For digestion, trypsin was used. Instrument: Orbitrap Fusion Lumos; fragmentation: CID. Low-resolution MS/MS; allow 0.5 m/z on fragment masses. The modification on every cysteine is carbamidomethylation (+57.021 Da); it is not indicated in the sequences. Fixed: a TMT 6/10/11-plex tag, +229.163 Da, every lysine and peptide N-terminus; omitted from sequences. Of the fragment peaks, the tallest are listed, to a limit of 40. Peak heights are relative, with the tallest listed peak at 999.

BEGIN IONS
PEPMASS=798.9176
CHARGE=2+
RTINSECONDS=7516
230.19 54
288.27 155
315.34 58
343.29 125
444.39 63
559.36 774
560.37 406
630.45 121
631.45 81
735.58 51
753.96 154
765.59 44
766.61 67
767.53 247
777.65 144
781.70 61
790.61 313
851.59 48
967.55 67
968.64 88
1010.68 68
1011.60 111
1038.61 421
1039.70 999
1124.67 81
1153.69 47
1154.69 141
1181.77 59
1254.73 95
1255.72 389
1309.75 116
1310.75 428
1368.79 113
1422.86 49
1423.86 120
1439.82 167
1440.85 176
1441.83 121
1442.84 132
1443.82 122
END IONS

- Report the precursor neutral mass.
  That works out to 1595.821 Da: (m/z − 1.00728) × 2.

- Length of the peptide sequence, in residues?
  Its length is 12 residues.

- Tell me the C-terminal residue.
  Arginine, written R.

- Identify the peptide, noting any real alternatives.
  LTDAYGCLGELR (prob. 99%)

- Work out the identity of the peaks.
  288.27	y2+
315.34	a1+
343.29	b1+
444.39	b2+
559.36	b3+
630.45	b4+
765.59	a5+
967.55	y8+
1010.68	b7+
1038.61	y9+
1153.69	y10+
1254.73	y11+
1309.75	b10+
1422.86	b11+

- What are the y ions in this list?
  y2, y8, y9, y10 and y11.

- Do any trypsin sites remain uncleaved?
  Missed sites: 0.